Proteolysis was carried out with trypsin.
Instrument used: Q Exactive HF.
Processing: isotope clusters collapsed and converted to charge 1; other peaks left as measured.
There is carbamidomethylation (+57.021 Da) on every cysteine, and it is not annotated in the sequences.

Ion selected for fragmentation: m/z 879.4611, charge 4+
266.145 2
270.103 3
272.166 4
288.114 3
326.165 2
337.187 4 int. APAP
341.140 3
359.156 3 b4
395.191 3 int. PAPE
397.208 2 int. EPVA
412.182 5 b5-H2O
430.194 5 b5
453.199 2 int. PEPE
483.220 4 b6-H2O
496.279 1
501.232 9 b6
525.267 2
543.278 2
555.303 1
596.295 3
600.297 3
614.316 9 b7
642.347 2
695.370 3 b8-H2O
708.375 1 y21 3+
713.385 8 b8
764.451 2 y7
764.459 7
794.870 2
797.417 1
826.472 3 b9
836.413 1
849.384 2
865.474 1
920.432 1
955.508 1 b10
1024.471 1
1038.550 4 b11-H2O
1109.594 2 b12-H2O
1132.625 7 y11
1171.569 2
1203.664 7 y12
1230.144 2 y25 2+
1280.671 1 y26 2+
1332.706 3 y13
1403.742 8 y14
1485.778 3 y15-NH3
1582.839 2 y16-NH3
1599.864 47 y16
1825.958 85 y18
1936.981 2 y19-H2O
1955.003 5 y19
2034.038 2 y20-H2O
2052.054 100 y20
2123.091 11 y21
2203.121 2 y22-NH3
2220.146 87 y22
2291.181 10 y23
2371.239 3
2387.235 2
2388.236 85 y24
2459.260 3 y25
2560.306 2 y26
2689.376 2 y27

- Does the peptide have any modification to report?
  No, there is none to report.

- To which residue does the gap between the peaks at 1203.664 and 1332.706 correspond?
  The peaks are 129.042 apart, matching glutamate (E) with residue mass 129.043.

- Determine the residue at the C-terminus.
  R (arginine).

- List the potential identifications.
  ASEAAAIVLETAPAPAPEPEPVAEAPAAEPAPARPR (prob. 99%)